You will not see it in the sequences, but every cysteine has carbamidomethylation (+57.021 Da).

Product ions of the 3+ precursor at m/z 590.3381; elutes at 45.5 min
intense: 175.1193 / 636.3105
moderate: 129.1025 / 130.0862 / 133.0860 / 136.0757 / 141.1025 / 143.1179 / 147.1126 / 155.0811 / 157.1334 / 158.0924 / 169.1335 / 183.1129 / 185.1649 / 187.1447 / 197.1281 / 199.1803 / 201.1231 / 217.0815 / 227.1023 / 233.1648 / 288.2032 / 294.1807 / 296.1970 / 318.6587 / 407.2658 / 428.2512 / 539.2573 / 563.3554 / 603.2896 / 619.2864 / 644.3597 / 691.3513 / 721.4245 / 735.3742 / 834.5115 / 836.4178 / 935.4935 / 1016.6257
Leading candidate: KLGEPPVIVTVPGSGYR
Reliability: firm, 99%
Mods: none | Molecular formula: C81H133N21O23 | Theoretical neutral mass: 1767.9883 Da | Precursor error: +2.3 ppm | Share of listed intensity explained: 68% | Cleavages seen: 8 of 16 | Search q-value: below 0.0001 | Protein: Response regulator transcription factor (OGH68_27980, A0ABY6IFG8) | Protein positions: 200-216 | Organism: Streptomyces peucetius | Precursor neutral mass: 1767.992 Da
Assignments:
y6	636.3105
y1	175.1193
b7	721.4245
b8	834.5115
imm. Y	136.0757
y8	836.4178
y5	539.2573
y6++	318.6587
b4	428.2512
int. VT-H2O	183.1129
y9	935.4935
int. PV-CO	169.1335
b3-H2O++	141.1025
int. PPV	294.1807
int. PG	155.0811
int. EP	227.1023
y6-NH3	619.2864
y7	735.3742
int. PV	197.1281
int. PPVI	407.2658
y1-NH3	158.0924
int. VT	201.1231

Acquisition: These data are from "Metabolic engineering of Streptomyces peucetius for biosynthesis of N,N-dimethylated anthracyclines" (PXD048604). The sample was prepared from Streptomyces peucetius subsp. caesius. The protein sample was treated with trypsin for digestion. Mass spectrometer: Q Exactive HF. Fragmentation method: HCD.